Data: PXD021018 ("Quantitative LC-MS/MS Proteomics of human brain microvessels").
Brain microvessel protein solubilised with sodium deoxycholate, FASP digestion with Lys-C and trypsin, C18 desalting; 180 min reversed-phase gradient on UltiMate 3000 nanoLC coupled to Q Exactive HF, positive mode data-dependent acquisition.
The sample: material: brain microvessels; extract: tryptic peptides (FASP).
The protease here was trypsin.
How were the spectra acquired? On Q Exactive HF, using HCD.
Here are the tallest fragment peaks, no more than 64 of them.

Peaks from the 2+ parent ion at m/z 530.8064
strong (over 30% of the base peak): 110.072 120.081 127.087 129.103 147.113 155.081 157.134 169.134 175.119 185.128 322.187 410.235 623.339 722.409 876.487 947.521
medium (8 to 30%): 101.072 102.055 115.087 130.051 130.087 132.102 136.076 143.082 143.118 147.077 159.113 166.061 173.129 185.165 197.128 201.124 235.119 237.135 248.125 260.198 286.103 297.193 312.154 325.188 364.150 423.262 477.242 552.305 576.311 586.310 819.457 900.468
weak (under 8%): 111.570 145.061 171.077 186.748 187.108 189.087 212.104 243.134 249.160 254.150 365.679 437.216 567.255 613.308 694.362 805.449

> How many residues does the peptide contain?
It has 10 residues.

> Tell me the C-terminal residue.
Lysine, K.

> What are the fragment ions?
102.055 imm. E, 129.103 y1-H2O, 130.087 y1-NH3, 136.076 imm. Y, 147.113 y1, 157.134 a2, 185.128 b2, 254.150 internal-GPV, 260.198 y2, 325.188 internal-AGPV, 364.150 internal-AEY, 410.235 y7++, 423.262 y3, 552.305 y4, 623.339 y5, 722.409 y6, 819.457 y7, 876.487 y8, 947.521 y9

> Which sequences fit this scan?
LAGPVAEYLK, very strong

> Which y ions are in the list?
y1, y2, y3, y4, y5, y6, y7, y8 and y9.